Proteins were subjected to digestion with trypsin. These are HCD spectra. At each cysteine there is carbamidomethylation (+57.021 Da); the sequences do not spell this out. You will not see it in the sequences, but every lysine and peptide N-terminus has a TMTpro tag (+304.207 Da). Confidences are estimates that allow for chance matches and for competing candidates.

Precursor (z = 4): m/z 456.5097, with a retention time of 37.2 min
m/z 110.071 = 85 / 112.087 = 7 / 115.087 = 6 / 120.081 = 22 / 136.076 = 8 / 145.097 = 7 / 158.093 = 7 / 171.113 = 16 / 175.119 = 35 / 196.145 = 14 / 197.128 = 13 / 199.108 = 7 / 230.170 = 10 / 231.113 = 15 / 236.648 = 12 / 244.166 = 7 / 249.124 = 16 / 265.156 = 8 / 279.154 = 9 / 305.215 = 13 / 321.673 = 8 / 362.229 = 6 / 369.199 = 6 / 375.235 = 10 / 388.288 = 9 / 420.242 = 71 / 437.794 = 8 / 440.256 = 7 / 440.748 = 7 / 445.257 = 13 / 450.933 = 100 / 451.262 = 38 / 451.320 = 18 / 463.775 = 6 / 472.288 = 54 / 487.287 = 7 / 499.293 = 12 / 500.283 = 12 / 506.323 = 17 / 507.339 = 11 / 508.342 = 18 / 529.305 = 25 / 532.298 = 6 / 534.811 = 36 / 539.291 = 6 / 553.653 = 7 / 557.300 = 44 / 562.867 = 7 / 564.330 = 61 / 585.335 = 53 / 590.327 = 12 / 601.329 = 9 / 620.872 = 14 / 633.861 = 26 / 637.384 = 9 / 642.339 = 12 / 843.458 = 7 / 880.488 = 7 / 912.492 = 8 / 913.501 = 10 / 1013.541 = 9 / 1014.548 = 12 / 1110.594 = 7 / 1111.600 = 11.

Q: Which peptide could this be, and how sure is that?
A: DHPTAATKMSR (prob. 99%)

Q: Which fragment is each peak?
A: 175.119 y1, 463.775 y5++, 499.293 y6++, 534.811 y7++, 585.335 y8++, 633.861 y9++, 420.242 b1, 557.300 b2, 279.154 b2++, 158.093 y1-NH3, 539.291 b2-H2O, 369.199 b4-H2O++, 529.305 a2, 110.071 imm(H), 112.087 imm(R-NH3), 305.215 whole tag

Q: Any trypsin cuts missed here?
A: Missed after K8; count 1.